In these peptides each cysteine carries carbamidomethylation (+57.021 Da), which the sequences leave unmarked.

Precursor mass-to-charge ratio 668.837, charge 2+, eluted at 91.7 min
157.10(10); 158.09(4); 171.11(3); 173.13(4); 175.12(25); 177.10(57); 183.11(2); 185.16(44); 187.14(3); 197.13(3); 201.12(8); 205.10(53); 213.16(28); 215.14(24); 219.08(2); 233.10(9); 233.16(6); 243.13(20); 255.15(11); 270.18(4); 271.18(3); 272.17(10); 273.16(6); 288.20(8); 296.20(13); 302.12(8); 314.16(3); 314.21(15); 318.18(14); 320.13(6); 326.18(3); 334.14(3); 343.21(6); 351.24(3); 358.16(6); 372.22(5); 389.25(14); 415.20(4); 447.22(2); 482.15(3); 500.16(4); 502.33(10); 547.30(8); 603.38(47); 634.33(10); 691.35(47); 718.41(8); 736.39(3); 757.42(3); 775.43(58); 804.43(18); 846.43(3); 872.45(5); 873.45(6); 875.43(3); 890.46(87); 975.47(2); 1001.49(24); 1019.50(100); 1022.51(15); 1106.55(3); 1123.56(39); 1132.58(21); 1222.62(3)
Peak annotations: y_1 = 175.12; y_2 = 288.20; y_3 = 389.25; y_4 = 502.33; y_5 = 603.38; y_6 = 718.41; y_7 = 775.43; y_8 = 890.46; y_9 = 1019.50; y_10 = 1132.58; b_2 = 205.10; b_3 = 318.18; b_4 = 447.22; y_1-NH3 = 158.09; y_2-NH3 = 271.18; y_3-NH3 = 372.22; y_7-H2O = 757.42; y_8-H2O = 872.45; y_9-H2O = 1001.49; a_2 = 177.10; internal-TL-CO = 187.14; internal-TL-H2O = 197.13; internal-TL = 215.14; internal-IE = 243.13; internal-IED = 358.16
Potential peptides:
#1 GFIEDGDTLTLR (good, 90%)
Elemental formula: C58H93N15O21 | Calculated mass: 1335.6670 Da | Bonds covered: 10 of 11 | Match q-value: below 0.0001 | From protein: fumarylacetoacetase (hmgB, Q5LVL5) | Residues: 380-391 | Species: Ruegeria pomeroyi
Apparently also in the isolation window: IVTMSLGSGFAPR (2+), giving b_2 = 213.16; y_2 = 272.17; b_3 = 314.21; y_3 = 343.21; y_5 = 547.30; y_6 = 634.33; y_7 = 691.35; y_8 = 804.43; y_10 = 1022.51; y_11 = 1123.56; y_12 = 1222.62

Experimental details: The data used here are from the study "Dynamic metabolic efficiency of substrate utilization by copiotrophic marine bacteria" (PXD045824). The study covers Alteromonas macleodii and Ruegeria pomeroyi DSS-3. Sample conditions: strain: DSS-3; material: cells; medium: glucose + acetate. Proteins were digested with trypsin. Analysis was carried out on Orbitrap Fusion.